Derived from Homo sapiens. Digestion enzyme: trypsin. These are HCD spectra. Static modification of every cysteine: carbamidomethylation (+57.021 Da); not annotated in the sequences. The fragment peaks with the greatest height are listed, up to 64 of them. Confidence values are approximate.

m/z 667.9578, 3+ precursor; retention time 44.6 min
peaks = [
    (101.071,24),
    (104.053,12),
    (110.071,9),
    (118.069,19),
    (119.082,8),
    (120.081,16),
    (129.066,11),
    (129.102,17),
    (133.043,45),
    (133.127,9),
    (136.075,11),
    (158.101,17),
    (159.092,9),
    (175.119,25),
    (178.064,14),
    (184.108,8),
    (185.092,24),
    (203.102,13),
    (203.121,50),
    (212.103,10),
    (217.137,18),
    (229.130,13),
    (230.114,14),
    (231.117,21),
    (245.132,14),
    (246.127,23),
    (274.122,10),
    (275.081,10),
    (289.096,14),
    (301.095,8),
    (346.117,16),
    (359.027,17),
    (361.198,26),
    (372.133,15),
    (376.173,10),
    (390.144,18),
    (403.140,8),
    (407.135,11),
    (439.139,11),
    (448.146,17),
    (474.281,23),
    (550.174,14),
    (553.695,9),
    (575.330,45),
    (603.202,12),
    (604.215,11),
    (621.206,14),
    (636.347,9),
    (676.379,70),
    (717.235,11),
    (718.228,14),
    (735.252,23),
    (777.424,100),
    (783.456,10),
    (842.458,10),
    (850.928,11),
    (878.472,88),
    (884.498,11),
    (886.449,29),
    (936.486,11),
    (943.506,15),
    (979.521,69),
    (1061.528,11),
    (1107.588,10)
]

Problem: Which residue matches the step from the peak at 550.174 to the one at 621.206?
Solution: Gap 71.032: alanine (A), residue mass 71.037.

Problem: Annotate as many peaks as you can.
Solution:
y1 +R 175.119
y2 +W 361.198
y3 +L 474.281
y4 +T 575.330
y5 +T 676.379
y6 +T 777.424
y7 +T 878.472
y8 +T 979.521
y9 +Q 1107.588
b2 +AG 129.066
b3 +T 230.114
b4 +C 390.144
b5 +C 550.174
b6 +A 621.206
b7 +N 735.252
y3-NH3++ 229.130
b3-H2O 212.103
b4-H2O 372.133
b6-H2O 603.202
b7-NH3 718.228
a2 101.071
TT-H2O internal 185.092
TT internal 203.102
NC internal 275.081
CQ internal 289.096
CAN internal 346.117
NCQ internal 403.140
imm C(cam) 133.043
imm W 159.092

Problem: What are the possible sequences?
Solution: AGTCCANCQTTTTTLWR
Match confidence: 0.99

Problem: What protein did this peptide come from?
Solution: Endothelial transcription factor GATA-2 (GATA2, P23769), residues 345 to 361.

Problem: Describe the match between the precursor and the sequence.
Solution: Taking 667.9574 as the calculated m/z, the error equals +0.7 ppm.

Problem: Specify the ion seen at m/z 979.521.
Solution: m/z 979.521 is assigned as y8, that is, the last 8 residues (TTTTTLWR), charge 1+.